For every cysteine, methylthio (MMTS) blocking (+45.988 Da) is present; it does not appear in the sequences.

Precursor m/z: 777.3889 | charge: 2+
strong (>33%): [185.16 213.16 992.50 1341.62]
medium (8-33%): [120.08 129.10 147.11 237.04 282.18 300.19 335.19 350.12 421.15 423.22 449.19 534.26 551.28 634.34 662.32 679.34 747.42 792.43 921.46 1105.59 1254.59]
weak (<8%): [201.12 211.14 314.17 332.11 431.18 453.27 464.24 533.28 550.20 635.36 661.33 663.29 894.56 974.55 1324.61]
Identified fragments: 147.11 is y1 +K, 423.22 is y3 +FE, 551.28 is y4 +Q, 679.34 is y5 +Q, 792.43 is y6 +L, 921.46 is y7 +E, 992.50 is y8 +A, 1105.59 is y9 +L, 1254.59 is y10 +C, 1341.62 is y11 +S, 213.16 is b2 +VI, 300.19 is b3 +S, 449.19 is b4 +C, 129.10 is y1-H2O, 534.26 is y4-NH3, 661.33 is y5-H2O, 662.32 is y5-NH3, 282.18 is b3-H2O, 431.18 is b4-H2O, 185.16 is a2, 201.12 is int IS, 237.04 is int SC, 314.17 is int LAE, 332.11 is int ISC-H2O, 350.12 is int ISC, 120.08 is immonium F
Rank 1: VISCLAELQQFEK
Confidence: 0.99
Runners-up: none
Mods: only the fixed ones; Elemental formula: C68H112N16O21S2; Precursor mass error: +0.2 ppm; Backbone bonds with an ion: 10 of 12; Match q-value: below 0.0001; Measured neutral mass: 1552.763 Da; Residues whose order the peaks leave open: V1-I2, F11-E12

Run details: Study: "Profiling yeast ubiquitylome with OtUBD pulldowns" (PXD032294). Material from Saccharomyces cerevisiae was analysed. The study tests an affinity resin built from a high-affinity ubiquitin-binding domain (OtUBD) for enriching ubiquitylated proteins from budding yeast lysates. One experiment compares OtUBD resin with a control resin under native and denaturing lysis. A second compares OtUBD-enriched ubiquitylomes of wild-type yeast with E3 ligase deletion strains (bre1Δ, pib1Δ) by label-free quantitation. Digestion enzyme: trypsin. MS/MS acquired on Q Exactive.